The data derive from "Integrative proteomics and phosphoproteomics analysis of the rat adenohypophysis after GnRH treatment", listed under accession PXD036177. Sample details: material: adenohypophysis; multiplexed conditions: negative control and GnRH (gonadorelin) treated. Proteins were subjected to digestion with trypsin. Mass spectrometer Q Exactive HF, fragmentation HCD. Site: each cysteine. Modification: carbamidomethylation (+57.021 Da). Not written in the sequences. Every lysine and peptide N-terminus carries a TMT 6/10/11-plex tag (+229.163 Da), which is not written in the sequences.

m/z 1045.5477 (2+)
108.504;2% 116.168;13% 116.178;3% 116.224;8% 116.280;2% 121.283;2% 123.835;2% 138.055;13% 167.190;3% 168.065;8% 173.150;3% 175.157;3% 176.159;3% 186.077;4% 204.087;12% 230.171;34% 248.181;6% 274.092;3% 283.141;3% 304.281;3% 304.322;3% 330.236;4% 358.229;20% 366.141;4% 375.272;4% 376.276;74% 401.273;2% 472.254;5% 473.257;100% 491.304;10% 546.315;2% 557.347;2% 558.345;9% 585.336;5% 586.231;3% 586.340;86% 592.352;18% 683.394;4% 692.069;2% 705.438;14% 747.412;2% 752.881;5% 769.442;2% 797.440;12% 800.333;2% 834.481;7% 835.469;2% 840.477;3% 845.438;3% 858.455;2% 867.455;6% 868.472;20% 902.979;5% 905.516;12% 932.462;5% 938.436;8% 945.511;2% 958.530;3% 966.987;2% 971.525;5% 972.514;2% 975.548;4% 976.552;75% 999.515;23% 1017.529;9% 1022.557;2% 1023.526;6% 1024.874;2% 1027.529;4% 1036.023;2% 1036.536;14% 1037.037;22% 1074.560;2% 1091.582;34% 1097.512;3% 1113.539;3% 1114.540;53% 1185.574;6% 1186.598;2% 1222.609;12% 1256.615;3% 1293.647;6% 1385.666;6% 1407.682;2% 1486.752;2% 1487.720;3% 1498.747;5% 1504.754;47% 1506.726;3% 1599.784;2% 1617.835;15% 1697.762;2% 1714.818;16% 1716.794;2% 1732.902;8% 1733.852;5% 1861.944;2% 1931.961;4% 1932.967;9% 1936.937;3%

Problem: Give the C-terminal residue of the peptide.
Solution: K, lysine.

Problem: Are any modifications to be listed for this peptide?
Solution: Yes. To report: deamidation on N8.

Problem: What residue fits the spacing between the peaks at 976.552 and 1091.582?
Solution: gap=115.030; residue=asparagine (N) with deamidation; residue mass=115.027

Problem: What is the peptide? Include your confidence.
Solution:
1. QDLPNAMN(deam)AAEITDK (very strong, 99%)

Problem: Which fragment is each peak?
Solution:
230.171	tag ion
283.141	int. PNA
330.236	a1
358.229	b1
376.276	y1
473.257	b2
491.304	y2
558.345	a3
586.340	b3
592.352	y3
683.394	b4
705.438	y4
752.881	y12(2+)
769.442	a5
797.440	b5
834.481	y5
840.477	a6
868.472	b6
905.516	y6
971.525	a7
976.552	y7
999.515	b7
1036.536	precursor-H2O(2+)
1037.037	precursor-NH3(2+)
1074.560	y8-NH3
1091.582	y8
1097.512	b8-NH3
1114.540	b8
1185.574	b9
1256.615	b10
1293.647	y10
1385.666	b11
1486.752	y12-H2O
1487.720	y12-NH3
1498.747	b12
1504.754	y12
1599.784	b13
1617.835	y13
1714.818	b14

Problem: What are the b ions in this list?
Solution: b1, b2, b3, b4, b5, b6, b7, b8, b9, b10, b11, b12, b13 and b14.

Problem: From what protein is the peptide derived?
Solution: ADP-ribosylation factor 1 (Arf1, P84079), residues 128 to 142; it is shared, with other genes numbering 2.

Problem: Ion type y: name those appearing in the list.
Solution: y1, y2, y3, y4, y5, y6, y7, y8, y10, y12 and y13.

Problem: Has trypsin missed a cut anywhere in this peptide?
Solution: No site was missed.